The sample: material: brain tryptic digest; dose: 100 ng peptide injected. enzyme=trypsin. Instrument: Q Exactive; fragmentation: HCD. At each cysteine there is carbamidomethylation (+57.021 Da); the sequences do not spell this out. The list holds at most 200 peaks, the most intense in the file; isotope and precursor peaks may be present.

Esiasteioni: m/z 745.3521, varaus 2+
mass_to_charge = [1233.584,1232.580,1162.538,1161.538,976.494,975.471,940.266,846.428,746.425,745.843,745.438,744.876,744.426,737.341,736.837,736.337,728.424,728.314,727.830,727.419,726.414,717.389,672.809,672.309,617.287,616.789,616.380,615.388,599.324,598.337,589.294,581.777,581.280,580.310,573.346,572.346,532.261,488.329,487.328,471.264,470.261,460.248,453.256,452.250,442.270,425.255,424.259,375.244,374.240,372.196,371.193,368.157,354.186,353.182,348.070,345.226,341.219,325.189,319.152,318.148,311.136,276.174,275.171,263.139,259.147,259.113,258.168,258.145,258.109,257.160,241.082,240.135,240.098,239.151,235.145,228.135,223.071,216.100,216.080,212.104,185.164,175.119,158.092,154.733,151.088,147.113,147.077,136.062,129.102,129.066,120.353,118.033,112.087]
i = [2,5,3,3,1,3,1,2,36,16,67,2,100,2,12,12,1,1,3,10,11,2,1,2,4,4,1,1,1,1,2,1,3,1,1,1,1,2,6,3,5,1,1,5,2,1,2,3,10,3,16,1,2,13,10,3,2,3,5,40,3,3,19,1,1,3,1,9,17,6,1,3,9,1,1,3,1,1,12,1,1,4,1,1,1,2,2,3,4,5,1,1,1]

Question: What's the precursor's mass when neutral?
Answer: Computed: 1488.690 Da. Method: (m/z − 1.00728) × 2.

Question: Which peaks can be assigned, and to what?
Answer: y1 (175.119), y3 (345.226), y4 (460.248), y5 (589.294), y6 (717.389), y7 (846.428), y8 (975.471), y10 (1161.538), y10 2+ (581.280), y11 (1232.580), y11 2+ (616.789), b2 (258.109), y1-NH3 (158.092), y2-NH3 (257.160), y12-NH3 2+ (672.309), b2-H2O (240.098), b2-NH3 (241.082), b3-H2O (311.136), b4-H2O (368.157), precursor-H2O 2+ (736.337), precursor-NH3 2+ (736.837), R-NH3 immonium (112.087), b2 isotope (259.113), y10 2+ isotope (581.777), y11 2+ isotope (617.287), y12-NH3 2+ isotope (672.809), precursor-NH3 2+ isotope (737.341), y10 isotope (1162.538), y11 isotope (1233.584)

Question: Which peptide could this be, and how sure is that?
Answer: EQAGEEEKEDAVR
Est. probability: 0.90
Alternative assignments: none

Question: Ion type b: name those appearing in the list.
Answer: b2.